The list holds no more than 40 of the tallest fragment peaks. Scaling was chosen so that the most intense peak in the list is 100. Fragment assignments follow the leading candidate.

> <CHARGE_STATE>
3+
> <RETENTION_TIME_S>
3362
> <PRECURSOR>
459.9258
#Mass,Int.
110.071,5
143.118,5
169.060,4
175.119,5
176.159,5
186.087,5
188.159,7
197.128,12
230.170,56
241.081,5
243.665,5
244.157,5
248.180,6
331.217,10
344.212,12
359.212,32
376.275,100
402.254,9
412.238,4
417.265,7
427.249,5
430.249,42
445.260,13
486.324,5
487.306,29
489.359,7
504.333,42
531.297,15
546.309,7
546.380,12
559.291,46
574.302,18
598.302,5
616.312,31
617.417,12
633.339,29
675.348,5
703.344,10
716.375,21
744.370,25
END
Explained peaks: whole tag at 230.170 | b1 at 344.212 | y1 at 376.275 | a2 at 417.265 | b2-H2O at 427.249 | b2 at 445.260 | y2 at 489.359 | a3 at 546.309 | y3 at 546.380 | b3 at 574.302 | a4 at 675.348 | b4 at 703.344
Sequence: [TMT6plex]-NTEEEGLK[TMT6plex], probability 99%
Modifications: a TMT 6/10/11-plex tag on the N-terminus and a TMT 6/10/11-plex tag on K8 | Bonds covered: 7 of 7 | From protein: Bcl-2-associated transcription factor 1 (BCLAF1, Q9NYF8) | Location: 430-437 | Measured neutral mass: 1376.756 Da

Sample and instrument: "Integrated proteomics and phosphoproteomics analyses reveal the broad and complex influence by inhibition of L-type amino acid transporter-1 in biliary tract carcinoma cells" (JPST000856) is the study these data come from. organism=Homo sapiens. Recorded for this sample: strain: KKU-213; material: biliary tract cancer cells; extract: whole proteome. The digesting enzyme was trypsin. The mass spectrometer was Q Exactive.